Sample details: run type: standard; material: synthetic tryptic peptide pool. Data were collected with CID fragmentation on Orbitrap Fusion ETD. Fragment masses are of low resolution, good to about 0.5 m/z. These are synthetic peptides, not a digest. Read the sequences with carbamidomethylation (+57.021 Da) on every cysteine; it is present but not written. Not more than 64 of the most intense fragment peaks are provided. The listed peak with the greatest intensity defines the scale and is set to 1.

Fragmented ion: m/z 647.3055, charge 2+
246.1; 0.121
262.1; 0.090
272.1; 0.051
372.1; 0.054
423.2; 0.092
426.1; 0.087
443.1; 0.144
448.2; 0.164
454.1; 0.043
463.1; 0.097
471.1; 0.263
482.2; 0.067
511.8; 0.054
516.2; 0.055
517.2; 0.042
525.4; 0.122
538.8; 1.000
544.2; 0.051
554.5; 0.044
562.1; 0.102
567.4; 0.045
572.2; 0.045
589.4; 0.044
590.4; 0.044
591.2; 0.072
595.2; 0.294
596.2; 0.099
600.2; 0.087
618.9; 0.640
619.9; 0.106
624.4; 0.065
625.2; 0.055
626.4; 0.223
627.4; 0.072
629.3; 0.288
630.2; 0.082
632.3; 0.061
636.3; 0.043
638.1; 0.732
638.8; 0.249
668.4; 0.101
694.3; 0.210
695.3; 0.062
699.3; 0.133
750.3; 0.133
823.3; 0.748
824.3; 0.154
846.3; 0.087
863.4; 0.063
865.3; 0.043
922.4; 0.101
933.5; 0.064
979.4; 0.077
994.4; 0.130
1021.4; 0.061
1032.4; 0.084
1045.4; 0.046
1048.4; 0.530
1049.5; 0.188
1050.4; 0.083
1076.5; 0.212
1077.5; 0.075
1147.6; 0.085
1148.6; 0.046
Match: CGPGVEVFWSR (prob. 99%)
Calculated monoisotopic mass: 1292.5972 Da
Precursor error: -0.6 ppm
Share of listed intensity explained: 52%
Bonds covered: 9 of 10
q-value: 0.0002
Marked peaks: y2 at 262.1, b4 at 372.1, a5 at 443.1, y3 at 448.2, b5-NH3 at 454.1, b5 at 471.1, y9^2 at 538.8, y10^2 at 567.4, a6 at 572.2, y4 at 595.2, y4 iso1 at 596.2, b6 at 600.2, precursor-H2O^2 at 638.1, y5 at 694.3, y5 iso1 at 695.3, b7 at 699.3, y6 at 823.3, y6 iso1 at 824.3, b8 at 846.3, y7 at 922.4, y8 at 979.4, b9 at 1032.4, y9 at 1076.5, y9 iso1 at 1077.5